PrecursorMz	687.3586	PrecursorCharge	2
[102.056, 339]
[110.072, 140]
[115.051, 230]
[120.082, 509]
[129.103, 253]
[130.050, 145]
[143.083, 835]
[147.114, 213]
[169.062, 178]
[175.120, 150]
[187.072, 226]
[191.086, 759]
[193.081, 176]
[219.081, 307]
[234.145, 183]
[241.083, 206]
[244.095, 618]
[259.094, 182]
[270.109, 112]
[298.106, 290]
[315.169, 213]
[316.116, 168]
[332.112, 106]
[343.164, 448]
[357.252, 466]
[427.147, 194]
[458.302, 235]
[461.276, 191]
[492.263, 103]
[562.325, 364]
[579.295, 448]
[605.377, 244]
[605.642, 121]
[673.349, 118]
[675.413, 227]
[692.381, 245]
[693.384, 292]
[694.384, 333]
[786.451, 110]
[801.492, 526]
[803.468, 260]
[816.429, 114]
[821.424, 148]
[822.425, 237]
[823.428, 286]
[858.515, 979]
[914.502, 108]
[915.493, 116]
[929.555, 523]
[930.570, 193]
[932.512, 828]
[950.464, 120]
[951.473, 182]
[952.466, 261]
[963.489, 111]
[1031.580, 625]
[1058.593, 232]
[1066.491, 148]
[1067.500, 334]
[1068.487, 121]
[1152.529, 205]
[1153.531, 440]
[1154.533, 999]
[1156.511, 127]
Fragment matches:
147.114,y1
357.252,y3
458.302,y4
801.492,y7
858.515,y8
929.555,y9
1058.593,y10
187.072,b2
316.116,b3
129.103,y1-H2O
169.062,b2-H2O
298.106,b3-H2O
427.147,b4-H2O
102.056,a1
120.082,F immonium
Match: EGEEAGPVFTPIK
P(correct): 99%
PTMs: none | Precursor mass error: +11.1 ppm | Explained intensity: 28% | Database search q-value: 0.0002 | Residues the ladder does not order: E1-G2, P7-F9, P11-I12
Further peaks fit a co-eluting peptide: GGEVVEQITGAVSK (2+), giving b2 115.051, y2 234.145, b3 244.095, b4 343.164, y5 461.276, y6 562.325, y7 675.413, y8 803.468, y9 932.512, y10 1031.580

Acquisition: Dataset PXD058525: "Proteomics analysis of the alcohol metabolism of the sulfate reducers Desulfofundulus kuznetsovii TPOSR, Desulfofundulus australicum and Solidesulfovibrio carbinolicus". The sample: material: cells; genotype: wild type; treatment: electron donor: ethanol; dose: 20 mM; medium: sulfate basal medium with cobalt and vitamin B12; time: mid-exponential phase. The sample was digested using trypsin. The instrument was Orbitrap Exploris 480, and the fragmentation method was HCD.